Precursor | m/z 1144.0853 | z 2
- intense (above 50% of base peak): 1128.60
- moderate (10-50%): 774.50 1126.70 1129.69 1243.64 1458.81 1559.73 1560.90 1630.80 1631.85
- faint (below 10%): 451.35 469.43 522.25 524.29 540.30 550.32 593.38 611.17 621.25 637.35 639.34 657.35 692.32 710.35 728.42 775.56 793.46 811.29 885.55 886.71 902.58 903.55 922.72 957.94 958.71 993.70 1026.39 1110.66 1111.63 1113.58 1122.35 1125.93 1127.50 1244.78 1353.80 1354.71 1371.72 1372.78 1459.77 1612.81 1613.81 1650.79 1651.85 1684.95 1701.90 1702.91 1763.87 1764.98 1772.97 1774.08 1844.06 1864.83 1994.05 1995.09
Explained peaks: 524.29: y4 | 637.35: y5 +L | 774.50: y6 +H | 902.58: y7 +Q | 1128.60: y9 +PE | 1243.64: y10 +D | 1371.72: y11 +Q | 1458.81: y12 +S | 1559.73: y13 +T | 1630.80: y14 +A | 1701.90: y15 +A | 1772.97: y16 +A | 1844.06: y17 +A | 922.72: y17²⁺ | 957.94: y18²⁺ +A | 993.70: y19²⁺ +A | 657.35: b8 | 728.42: b9 +A | 1650.79: b17 | 1763.87: b18 +L | 1864.83: b19 +T | 1994.05: b20 +E | 885.55: y7-NH3 | 1110.66: y9-H2O | 1353.80: y11-H2O | 1354.71: y11-NH3 | 1612.81: y14-H2O | 1613.81: y14-NH3 | 639.34: b8-H2O | 710.35: b9-H2O | 775.56: y6 isotope | 903.55: y7 isotope | 1129.69: y9 isotope | 1244.78: y10 isotope | 1372.78: y11 isotope | 1459.77: y12 isotope | 1560.90: y13 isotope | 1631.85: y14 isotope | 1651.85: b17 isotope | 1702.91: y15 isotope | 1764.98: b18 isotope | 1774.08: y16 isotope | 1995.09: b20 isotope
Possible sequences:
  VTTAAAAAATSQDPEQHLTELR(+6) - 99%
Mods: a heavy SILAC label on R22
Monoisotopic mass: 2286.1547 Da
Precursor error: +0.6 ppm
Share of listed intensity explained: 83%
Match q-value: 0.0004
Neutral mass: 2286.156 Da
Residues the ladder does not order: V1-T3, P14-E15, L21-R22

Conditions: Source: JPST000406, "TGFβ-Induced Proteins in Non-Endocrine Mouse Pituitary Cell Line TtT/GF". The sample derives from Mus musculus. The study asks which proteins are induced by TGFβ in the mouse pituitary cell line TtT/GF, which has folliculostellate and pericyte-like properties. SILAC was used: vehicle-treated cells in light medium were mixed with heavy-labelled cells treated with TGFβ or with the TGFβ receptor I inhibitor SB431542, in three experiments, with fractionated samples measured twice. Recorded for this sample: strain: TtT/GF; material: cultured cells; silac mix: vehicle (light) and TGFβ (heavy); fraction: fraction 5. Digestion enzyme: trypsin. Instrument = LTQ Orbitrap. MS2 resolution: low (0.5 m/z tolerance).